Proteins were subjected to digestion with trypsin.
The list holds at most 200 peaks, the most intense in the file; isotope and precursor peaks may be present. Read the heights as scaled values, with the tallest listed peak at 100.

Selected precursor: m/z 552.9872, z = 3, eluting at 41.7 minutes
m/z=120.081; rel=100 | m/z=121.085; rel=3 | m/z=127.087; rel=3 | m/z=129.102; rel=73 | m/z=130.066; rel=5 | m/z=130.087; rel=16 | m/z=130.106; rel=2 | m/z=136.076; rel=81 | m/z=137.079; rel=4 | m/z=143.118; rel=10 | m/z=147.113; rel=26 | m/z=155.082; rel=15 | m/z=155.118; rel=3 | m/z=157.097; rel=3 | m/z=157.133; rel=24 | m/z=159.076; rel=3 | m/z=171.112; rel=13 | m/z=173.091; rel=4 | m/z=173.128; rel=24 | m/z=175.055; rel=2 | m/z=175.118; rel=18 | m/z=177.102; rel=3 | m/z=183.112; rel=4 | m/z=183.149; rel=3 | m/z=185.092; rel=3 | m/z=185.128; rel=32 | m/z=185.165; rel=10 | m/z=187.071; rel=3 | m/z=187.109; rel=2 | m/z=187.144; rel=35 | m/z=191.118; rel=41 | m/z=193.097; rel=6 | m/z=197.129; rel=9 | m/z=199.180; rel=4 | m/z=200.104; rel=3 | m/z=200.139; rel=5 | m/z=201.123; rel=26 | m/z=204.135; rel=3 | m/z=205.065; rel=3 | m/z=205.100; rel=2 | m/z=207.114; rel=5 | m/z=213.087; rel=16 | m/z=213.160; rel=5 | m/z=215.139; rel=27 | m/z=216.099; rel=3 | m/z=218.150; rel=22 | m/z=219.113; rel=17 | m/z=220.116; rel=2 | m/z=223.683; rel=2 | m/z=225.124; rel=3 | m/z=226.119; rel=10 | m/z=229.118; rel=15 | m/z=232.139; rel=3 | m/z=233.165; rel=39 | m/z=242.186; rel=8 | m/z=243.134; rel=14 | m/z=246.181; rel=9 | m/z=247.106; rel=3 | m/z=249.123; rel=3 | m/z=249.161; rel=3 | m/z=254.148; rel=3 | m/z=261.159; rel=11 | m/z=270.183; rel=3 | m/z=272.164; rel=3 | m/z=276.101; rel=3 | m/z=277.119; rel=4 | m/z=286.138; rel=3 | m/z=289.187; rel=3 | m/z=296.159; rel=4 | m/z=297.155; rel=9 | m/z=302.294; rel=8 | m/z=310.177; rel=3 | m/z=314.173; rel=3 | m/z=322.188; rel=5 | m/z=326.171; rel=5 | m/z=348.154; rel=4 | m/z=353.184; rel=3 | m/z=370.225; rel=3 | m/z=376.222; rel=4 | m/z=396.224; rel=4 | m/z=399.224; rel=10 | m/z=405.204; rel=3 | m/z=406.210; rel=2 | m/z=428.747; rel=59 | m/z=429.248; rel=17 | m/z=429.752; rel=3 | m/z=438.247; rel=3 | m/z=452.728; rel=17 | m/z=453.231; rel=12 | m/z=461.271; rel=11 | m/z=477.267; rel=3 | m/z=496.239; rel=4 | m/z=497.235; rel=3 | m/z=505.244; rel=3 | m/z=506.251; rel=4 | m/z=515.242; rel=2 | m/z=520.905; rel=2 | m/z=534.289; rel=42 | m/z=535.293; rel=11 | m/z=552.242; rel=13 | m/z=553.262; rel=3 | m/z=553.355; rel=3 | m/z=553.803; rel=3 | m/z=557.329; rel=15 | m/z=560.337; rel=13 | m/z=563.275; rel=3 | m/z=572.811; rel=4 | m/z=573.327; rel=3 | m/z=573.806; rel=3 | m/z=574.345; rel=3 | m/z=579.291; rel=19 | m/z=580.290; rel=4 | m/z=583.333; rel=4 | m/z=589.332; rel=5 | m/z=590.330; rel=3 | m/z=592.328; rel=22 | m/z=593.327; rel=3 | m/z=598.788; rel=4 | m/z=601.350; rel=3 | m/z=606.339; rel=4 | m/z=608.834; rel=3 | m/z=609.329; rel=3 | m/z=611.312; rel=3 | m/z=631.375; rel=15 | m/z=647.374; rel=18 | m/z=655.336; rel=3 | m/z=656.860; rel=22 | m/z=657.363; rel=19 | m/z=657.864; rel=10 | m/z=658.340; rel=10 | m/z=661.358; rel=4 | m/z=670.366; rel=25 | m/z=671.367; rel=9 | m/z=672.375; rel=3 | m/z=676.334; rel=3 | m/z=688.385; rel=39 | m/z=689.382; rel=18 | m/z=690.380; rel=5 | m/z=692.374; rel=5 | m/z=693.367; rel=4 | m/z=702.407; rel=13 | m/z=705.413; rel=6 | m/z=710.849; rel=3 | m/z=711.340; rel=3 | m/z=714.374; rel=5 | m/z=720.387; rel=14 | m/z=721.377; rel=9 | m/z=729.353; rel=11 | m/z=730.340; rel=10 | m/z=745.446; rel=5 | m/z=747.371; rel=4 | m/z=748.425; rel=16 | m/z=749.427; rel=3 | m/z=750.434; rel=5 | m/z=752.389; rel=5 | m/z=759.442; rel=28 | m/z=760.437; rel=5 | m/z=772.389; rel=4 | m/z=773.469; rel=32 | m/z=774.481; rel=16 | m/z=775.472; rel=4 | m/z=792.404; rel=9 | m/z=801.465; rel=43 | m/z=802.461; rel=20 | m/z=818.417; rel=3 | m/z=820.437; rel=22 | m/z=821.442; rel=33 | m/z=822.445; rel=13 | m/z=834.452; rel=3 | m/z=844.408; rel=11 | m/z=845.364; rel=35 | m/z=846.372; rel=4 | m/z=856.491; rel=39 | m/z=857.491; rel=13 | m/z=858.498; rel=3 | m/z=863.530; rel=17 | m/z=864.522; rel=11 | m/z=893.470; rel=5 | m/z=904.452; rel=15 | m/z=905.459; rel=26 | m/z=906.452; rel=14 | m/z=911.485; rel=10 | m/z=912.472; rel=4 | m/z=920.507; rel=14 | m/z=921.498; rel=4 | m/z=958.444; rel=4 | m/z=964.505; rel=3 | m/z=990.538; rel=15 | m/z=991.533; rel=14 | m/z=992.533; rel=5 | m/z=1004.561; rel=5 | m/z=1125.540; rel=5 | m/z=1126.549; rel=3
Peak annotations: y1 at 147.11, y2 at 246.18, y4 at 461.27, y5 at 560.34, y6 at 631.38, y7 at 702.41, y8 at 759.44, y9 at 856.49, y9++ at 428.75, b3++ at 201.12, b5 at 601.35, b6 at 688.39, b7 at 801.47, y1-H2O at 129.10, y1-NH3 at 130.09, y5-NH3++ at 272.16, b2-NH3++ at 127.09, b5-H2O at 583.33, b6-H2O at 670.37, a7 at 773.47, internal-GAA at 200.10, internal-PGA at 226.12, internal-PGAA at 297.16, internal-PGAAV at 396.22, y1-H2O M+1 at 130.11, y9++ M+1 at 429.25, y9++ M+2 at 429.75, b6-H2O M+1 at 671.37, b6-H2O M+2 at 672.38, b6 M+1 at 689.38, b6 M+2 at 690.38, y9 M+1 at 857.49, y9 M+2 at 858.50
Peptide candidates:
1. RIMLSSLPGAAVSQVK 99%
Chemical formula: C72H129N21O21S | Theoretical neutral mass: 1655.9393 Da | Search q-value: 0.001 | Order taken from the database: R1-M3, L4-S5, S13-Q14